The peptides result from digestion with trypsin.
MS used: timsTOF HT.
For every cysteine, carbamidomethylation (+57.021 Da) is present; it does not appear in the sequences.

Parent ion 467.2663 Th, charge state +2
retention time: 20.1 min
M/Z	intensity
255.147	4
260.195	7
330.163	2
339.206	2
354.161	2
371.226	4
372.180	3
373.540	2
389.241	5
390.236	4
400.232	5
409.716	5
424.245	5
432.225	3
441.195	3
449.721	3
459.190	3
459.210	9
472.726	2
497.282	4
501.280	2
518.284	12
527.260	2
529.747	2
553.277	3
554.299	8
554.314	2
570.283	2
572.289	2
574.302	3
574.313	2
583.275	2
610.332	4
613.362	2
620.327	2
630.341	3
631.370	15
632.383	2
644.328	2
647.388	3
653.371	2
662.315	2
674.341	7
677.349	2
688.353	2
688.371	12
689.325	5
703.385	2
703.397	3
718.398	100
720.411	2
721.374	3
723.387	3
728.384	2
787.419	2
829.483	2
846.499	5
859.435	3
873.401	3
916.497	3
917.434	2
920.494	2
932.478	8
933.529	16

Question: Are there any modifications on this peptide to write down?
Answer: Negative.

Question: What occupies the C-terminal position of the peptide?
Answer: Lysine (K).

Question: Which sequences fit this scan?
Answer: {"SKSIEELK": "almost certain, 99%"}

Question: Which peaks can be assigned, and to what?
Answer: 260.195 y2+, 371.226 y3-H2O+, 372.180 int IEE, 389.241 y3+, 459.210 int SIEE, 518.284 y4+, 613.362 y5-H2O+, 631.370 y5+, 674.341 b6+, 718.398 y6+, 787.419 b7+, 829.483 y7-NH3+, 846.499 y7+, 933.529 parent+

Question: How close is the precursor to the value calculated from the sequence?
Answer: Calc. m/z 467.2662, error +0.2 ppm.

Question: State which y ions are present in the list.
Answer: y2, y3, y4, y5, y6 and y7.

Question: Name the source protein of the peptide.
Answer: Transketolase (D1632_15330, A0A3M7L8K1), residues 2 to 9; it is shared, with other genes numbering 1.